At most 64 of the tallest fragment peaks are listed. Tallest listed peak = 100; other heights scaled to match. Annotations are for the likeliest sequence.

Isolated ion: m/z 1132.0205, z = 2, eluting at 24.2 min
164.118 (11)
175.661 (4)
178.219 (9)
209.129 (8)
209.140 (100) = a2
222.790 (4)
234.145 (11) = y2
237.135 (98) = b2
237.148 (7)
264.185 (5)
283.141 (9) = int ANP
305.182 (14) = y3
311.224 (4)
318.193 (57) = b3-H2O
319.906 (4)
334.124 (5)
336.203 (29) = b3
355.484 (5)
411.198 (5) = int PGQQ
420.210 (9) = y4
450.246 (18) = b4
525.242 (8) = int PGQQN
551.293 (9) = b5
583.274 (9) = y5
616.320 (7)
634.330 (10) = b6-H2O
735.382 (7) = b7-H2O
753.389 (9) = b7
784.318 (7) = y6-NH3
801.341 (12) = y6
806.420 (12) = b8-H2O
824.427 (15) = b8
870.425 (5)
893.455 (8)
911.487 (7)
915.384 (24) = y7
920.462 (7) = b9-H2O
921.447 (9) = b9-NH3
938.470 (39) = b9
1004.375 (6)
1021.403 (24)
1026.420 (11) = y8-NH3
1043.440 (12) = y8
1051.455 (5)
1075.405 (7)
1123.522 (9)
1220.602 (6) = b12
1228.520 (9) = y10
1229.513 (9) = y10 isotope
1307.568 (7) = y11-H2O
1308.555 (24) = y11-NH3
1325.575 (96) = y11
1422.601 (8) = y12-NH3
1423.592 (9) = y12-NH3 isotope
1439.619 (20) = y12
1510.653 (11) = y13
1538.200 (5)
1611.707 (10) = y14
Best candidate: HVVNTTTANPGQQNW[Dioxidation]YDASK
Confidence: 90%
PTMs: dioxidation on W15
Explained intensity: 84%
Bond coverage: 16 of 19
Protein match: Beta-1,3-glucanase-like protein Glycoside hydrolase family 64 (Fjoh_4176, A5FC90)
Measured neutral mass: 2262.026 Da

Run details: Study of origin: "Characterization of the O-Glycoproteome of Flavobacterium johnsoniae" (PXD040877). Material from Flavobacterium johnsoniae UW101 was analysed. Recorded for this sample: strain: UW101; extract: SDS-PAGE gel bands, trypsin digest. Digestion protease: trypsin. Acquired on Orbitrap Fusion Lumos.